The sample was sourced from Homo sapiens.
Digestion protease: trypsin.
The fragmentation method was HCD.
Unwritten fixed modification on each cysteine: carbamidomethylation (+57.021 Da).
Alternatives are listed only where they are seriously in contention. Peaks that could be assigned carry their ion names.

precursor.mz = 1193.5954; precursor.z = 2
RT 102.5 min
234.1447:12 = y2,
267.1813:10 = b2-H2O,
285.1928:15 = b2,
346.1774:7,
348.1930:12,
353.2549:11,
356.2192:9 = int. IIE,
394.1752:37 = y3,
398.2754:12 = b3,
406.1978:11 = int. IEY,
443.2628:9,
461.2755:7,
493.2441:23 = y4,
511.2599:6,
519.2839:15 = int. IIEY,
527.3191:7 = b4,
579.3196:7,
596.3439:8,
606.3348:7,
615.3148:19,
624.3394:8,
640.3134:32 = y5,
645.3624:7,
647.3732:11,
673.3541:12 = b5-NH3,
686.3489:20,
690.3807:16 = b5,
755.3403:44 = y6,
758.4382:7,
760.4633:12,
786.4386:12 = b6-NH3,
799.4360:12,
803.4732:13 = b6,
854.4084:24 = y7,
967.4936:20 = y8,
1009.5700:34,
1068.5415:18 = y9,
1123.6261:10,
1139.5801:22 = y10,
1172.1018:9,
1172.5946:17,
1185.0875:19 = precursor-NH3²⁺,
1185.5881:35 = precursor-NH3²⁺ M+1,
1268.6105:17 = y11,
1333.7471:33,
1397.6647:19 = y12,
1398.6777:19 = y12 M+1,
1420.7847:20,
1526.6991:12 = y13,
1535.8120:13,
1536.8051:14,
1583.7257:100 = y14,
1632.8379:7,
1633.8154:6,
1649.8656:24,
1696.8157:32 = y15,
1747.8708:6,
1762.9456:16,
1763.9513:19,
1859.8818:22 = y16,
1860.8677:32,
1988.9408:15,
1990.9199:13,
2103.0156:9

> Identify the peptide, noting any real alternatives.
(+43.01)-KIIEYIGEEEATLVDFVCSK, probability 99%
Further peaks fit a co-eluting peptide: LYSFLLNDSPLNPLLASFFSK, 2+, precursor 1193.65. Ions: 615.3148 y5; 624.3394 b5; 686.3489 y6; 799.4360 y7; 1009.5700 y9; 1333.7471 y12; 1420.7847 y13; 1535.8120 y14; 1649.8656 y15; 1762.9456 y16